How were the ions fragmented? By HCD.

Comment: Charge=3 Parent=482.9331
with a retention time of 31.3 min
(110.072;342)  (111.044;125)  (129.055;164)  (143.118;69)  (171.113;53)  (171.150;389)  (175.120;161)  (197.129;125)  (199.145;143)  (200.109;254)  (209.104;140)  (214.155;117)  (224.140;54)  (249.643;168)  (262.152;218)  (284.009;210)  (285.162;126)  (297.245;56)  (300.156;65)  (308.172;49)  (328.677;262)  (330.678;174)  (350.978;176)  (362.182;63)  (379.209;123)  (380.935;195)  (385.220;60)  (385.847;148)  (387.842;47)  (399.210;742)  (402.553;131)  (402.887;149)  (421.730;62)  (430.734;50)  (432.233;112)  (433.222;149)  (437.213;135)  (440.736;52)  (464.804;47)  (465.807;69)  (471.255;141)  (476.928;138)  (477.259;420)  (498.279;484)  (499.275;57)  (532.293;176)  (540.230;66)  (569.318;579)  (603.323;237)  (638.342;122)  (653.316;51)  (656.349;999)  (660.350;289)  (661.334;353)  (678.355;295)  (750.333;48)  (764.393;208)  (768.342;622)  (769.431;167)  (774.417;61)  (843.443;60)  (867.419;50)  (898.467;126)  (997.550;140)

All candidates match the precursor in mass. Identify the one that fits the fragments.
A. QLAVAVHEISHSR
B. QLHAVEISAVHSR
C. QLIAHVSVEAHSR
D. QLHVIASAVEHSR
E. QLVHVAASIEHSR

B (QLHAVEISAVHSR). The counts of b and y ions that match are 6 for A, 17 for B, 5 for C, 6 for D and 5 for E.

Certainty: 99%
Fragment ions: 110.07 (imm. H), 143.12 (int(AV-28)), 171.11 (int(AV)), 175.12 (y1), 200.11 (y3(2+)), 209.10 (int(HA)), 214.16 (a2), 224.14 (b2-18), 249.64 (y4(2+)), 262.15 (y2), 285.16 (y5(2+)), 300.16 (int(AVE)), 308.17 (int(HAV)), 328.68 (y6(2+)), 330.68 (b6-18(2+)), 362.18 (b3-17), 379.21 (b3), 385.22 (y7(2+)), 399.21 (y3), 402.55 (y11(3+)), 402.89 (y11(3+)+i), 430.73 (b8-18(2+)), 432.23 (b4-18), 433.22 (b4-17), 437.21 (int(HAVE)), 440.74 (y8-18(2+)), 476.93 (p-18(3+)), 477.26 (p-17(3+)), 498.28 (y4), 499.28 (y9(2+)), 532.29 (b5-17), 569.32 (y5), 603.32 (y11(2+)), 638.34 (y6-18), 656.35 (y6), 660.35 (b6-18), 661.33 (b6-17), 678.36 (b6), 769.43 (y7), 774.42 (b7-17), 997.55 (y9)